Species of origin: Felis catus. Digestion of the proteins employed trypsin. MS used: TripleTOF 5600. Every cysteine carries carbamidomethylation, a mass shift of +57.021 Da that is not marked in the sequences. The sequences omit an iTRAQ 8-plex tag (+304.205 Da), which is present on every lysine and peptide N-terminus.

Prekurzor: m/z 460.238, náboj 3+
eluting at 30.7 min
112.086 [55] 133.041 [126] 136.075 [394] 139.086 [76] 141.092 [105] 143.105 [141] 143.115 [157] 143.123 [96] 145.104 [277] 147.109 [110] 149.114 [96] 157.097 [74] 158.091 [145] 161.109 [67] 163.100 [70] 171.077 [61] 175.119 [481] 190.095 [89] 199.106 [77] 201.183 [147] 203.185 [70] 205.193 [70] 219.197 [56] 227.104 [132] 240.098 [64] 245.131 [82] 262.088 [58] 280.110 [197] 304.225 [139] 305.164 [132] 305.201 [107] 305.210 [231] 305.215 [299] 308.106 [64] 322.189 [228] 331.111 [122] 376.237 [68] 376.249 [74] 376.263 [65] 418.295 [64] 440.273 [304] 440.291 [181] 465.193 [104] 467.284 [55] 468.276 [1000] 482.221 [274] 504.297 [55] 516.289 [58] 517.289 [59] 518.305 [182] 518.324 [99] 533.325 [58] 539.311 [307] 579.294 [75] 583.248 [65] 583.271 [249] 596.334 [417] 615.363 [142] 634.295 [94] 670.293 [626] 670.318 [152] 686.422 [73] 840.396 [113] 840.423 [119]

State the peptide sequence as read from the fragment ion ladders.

Taking the precursor at m/z 460.238 with its charge of 3+, we get a neutral mass of 1377.692 Da.

With water plus a proton (19.018) as the starting point, the y ladder from the C-terminus reads:
y1 175.119: +156.101 = R
y2 322.189: +147.070 = F
y3 482.221: +160.032 = C(+57.02)
y4 583.271: +101.050 = T
y5 670.293: +87.022 = S
y7 840.396: +170.103 = a gap that may be A + V, or G + L/I (this step gives no order)
Whole peptide (MH+) minus the last y ion: 538.30 = a gap that may be A + Y, or F + S, or H + P, after taking off the terminal +304.21 (this step gives no order)

b ions in order from the N-terminus, measured from a proton (1.007):
b1 468.276: +467.269 = Y with the terminal +304.21
b2 539.311: +71.035 = A
b3 596.334: +57.023 = G

The complement of y 670.293 lies 113.08 from b 596.334: L/I

The peptide comes out as YAGLSTCFR, calculated mass 1377.702 Da. The steps do not tell L from I, so the letters chosen there are not shown by the ladders.

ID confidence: 0.99
Assigned peaks: 468.276 (b1), 670.293 (y5), 175.119 (y1), 596.334 (b3), 136.075 (immonium Y), 539.311 (b2), 440.273 (a1), 482.221 (y3), 583.271 (y4), 305.210 (whole tag), 322.189 (y2), 280.110 (internal CF-28), 158.091 (y1-17), 305.164 (y2-17), 133.041 (immonium C(cam)), 840.396 (y7), 465.193 (y3-17), 308.106 (internal CF), 112.086 (immonium R-17)